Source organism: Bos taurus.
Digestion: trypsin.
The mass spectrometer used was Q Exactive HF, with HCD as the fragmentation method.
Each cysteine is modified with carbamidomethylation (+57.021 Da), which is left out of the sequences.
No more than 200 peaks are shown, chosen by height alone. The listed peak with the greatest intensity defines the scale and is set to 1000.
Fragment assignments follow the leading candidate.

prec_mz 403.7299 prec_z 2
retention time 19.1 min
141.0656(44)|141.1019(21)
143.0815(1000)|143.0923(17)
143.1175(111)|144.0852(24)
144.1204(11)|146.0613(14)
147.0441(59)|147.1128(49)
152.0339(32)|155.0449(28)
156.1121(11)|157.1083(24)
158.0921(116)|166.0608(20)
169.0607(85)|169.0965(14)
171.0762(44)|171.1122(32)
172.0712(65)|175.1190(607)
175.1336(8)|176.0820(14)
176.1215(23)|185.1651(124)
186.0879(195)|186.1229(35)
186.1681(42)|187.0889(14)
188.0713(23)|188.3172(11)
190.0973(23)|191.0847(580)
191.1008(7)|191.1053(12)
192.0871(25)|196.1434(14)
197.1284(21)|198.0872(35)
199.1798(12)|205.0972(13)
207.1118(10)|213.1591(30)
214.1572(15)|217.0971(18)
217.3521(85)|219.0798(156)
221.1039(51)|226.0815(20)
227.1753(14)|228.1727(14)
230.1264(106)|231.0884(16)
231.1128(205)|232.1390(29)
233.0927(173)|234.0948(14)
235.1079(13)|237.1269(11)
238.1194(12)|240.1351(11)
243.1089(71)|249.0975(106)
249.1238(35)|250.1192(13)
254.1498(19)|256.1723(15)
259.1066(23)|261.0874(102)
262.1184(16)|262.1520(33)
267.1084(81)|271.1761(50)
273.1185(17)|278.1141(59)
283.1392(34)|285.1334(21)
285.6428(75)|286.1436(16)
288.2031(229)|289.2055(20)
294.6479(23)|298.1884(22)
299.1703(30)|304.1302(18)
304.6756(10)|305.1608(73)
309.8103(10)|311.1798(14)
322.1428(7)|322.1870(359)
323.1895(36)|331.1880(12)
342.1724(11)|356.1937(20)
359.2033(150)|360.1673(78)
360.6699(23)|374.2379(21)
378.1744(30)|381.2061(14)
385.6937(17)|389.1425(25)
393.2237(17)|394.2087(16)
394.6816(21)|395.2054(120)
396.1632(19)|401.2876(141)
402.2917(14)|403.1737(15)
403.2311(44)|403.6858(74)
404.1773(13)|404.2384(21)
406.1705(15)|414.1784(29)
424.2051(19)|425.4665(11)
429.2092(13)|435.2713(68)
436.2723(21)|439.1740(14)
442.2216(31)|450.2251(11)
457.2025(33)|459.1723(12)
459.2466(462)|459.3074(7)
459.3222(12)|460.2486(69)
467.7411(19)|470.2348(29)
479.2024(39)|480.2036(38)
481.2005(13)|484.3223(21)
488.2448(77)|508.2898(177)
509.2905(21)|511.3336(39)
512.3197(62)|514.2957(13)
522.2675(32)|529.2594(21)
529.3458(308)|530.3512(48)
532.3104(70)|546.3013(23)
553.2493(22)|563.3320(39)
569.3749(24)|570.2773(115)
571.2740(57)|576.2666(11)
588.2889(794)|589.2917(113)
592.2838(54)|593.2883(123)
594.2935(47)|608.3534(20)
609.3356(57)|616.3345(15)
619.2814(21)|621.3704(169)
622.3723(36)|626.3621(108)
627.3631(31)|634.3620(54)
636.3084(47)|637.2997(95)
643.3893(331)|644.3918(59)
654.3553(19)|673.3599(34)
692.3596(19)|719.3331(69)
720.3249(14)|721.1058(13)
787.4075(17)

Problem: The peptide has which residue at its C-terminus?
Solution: That is arginine (R).

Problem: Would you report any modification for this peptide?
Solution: The answer is no.

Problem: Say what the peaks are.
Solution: y1 (175.12), b2 (186.09), y4 (508.29), y5 (621.37), y3 (395.21), a2 (158.09), b2-NH3 (169.06), a3 (271.18), y5 M+1 (622.37), y3-NH3 (378.17), b3 (299.17), y2 (232.14), y1-H2O (157.11), y1 M+1 (176.12), y4 M+1 (509.29), b2 M+1 (187.09)

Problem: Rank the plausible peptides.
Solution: GQILYGR
Chance of being right: 0.95